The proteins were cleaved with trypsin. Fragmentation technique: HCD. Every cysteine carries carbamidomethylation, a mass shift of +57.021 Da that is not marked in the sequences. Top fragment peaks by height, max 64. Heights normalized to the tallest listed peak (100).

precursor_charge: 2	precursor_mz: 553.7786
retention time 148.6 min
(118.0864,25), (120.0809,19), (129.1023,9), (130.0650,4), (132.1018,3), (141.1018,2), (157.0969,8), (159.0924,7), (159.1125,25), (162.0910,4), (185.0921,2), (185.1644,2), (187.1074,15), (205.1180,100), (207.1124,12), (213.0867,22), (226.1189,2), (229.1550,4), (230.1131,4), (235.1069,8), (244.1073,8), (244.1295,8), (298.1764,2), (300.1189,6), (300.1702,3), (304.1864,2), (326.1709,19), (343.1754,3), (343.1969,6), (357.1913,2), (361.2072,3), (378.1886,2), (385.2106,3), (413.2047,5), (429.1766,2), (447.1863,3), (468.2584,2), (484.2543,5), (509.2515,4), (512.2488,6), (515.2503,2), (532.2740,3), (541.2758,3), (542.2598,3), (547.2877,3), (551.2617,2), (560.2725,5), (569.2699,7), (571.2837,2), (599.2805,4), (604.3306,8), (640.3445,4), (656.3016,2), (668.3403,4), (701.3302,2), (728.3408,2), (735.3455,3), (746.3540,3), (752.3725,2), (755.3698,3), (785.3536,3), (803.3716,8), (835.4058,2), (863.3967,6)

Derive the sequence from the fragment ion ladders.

The precursor ion at m/z 553.7786 carries charge 2+, so its neutral mass is 1105.543 Da.

y series from the C-terminal end, starting value H2O + H+ (19.018):
y1 118.0864: +99.0686 = V
y2 205.1180: +87.0316 = S
y3 304.1864: +99.0684 = V
y4 361.2072: +57.0208 = G
y5 547.2877: +186.0805 = W
From: last y ion; to: whole peptide (MH+); difference: 559.26 = residues not identified by this step

From the N-terminus, the b series, with one proton (1.007) as its origin:
b2 235.1069: +234.0996 = tentatively A + Y, or F + S, or H + P, order unknown
b4 447.1863: +212.0794 = tentatively D + P, order unknown
b5 560.2725: +113.0862 = L/I
b6 746.3540: +186.0815 = W
b7 803.3716: +57.0176 = G
The last b ion falls 285.17 short of MH+ minus water, which corresponds to residues not identified by this step

The steps fix [gap 234.0996][gap 212.0794]LWGVSV, where a mass stands for residues that they leave open. L stands for leucine or isoleucine, which have the same mass.

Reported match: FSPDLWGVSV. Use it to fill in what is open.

234.0996: FS, 234.100 by calculation
212.0794: PD, 212.080 by calculation
Whole peptide: calculated 1105.544 Da, measured 1105.543.

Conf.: 99%
Fragment assignments:
  118.0864 y1+
  120.0809 imm F
  129.1023 internal-GV-CO
  157.0969 internal-GV
  159.0924 imm W
  185.0921 internal-SP
  187.1074 y2-H2O+
  205.1180 y2+
  207.1124 a2+
  213.0867 internal-PD
  226.1189 internal-GVS-H2O
  235.1069 b2+
  244.1073 internal-WG
  244.1295 internal-GVS
  300.1189 internal-SPD
  300.1702 internal-LW
  304.1864 y3+
  326.1709 internal-PDL
  343.1754 internal-WGV
  343.1969 y4-H2O+
  357.1913 internal-LWG
  361.2072 y4+
  413.2047 internal-SPDL
  429.1766 b4-H2O+
  447.1863 b4+
  512.2488 internal-PDLW
  532.2740 a5+
  542.2598 b5-H2O+
  547.2877 y5+
  560.2725 b5+
  569.2699 internal-PDLWG
  668.3403 internal-PDLWGV
  728.3408 b6-H2O+
  746.3540 b6+
  785.3536 b7-H2O+
  803.3716 b7+